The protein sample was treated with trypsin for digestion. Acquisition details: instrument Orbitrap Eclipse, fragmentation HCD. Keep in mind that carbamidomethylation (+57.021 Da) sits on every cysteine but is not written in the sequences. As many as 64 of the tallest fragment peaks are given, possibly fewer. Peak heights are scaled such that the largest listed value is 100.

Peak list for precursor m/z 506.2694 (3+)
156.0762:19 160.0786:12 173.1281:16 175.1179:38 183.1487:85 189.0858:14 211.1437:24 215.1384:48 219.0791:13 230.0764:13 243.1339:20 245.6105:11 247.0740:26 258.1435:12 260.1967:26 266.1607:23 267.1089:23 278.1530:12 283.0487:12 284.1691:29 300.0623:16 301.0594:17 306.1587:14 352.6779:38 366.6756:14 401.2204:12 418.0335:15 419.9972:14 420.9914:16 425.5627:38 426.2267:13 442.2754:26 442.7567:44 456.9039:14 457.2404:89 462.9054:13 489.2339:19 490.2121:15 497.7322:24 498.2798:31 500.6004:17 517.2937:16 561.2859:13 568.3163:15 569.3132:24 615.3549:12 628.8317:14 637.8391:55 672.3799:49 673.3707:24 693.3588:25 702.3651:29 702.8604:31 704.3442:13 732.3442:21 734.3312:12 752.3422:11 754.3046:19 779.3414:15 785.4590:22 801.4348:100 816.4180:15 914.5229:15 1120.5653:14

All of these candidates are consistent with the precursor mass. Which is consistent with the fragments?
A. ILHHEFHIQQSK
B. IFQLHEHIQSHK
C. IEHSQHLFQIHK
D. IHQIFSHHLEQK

Pick C, IEHSQHLFQIHK. b and y ions matched: 1 for A, 3 for B, 10 for C and 2 for D.

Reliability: secure, 99%
Matched peaks:
y2: 284.1691
y5: 672.3799
y6: 785.4590
y9^2: 569.3132
y10^2: 637.8391
y10^3: 425.5627
y11^2: 702.3651
b2: 243.1339
b6: 732.3442
b6^2: 366.6756
b9: 1120.5653
y2-H2O: 266.1607
y10-H2O^2: 628.8317
y11-H2O^2: 693.3588
a2: 215.1384
a6: 704.3442
precursor-NH3^3: 500.6004
y11^2 isotope: 702.8604